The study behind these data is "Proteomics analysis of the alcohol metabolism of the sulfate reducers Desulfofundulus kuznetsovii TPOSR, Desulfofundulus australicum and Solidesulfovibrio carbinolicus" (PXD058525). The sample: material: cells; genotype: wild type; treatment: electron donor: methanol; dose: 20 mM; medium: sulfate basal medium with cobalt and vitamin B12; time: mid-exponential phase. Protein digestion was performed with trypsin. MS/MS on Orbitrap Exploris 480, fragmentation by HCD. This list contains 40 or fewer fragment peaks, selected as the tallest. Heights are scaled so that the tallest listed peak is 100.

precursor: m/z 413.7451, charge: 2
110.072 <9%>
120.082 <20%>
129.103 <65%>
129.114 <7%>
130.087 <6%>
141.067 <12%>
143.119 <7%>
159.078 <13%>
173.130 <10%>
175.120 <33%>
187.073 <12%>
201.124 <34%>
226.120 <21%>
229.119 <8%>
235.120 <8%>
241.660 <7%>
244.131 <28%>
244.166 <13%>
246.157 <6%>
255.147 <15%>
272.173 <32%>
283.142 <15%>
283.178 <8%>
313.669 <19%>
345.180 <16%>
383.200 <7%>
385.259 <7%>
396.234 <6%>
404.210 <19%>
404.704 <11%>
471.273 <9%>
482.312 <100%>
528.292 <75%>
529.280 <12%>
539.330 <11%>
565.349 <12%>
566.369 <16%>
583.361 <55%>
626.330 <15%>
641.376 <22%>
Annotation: 175.120 -> y1+; 272.173 -> y2+; 385.259 -> y3+; 482.312 -> y4+; 241.660 -> y4++; 583.361 -> y5+; 244.131 -> b2+; 345.180 -> b3+; 255.147 -> y2-NH3+; 565.349 -> y5-H2O+; 283.178 -> y5-H2O++; 226.120 -> b2-H2O+; 129.114 -> R immonium
Match: DKTPLPR (99%)
PTMs: none | Monoisotopic mass: 825.4709 Da | Explained intensity: 42% | Source protein: DUF2092 domain-containing protein (C3Y92_06470, A0A4V0YQN3) | Location: 217-223 | Observed mass: 825.476 Da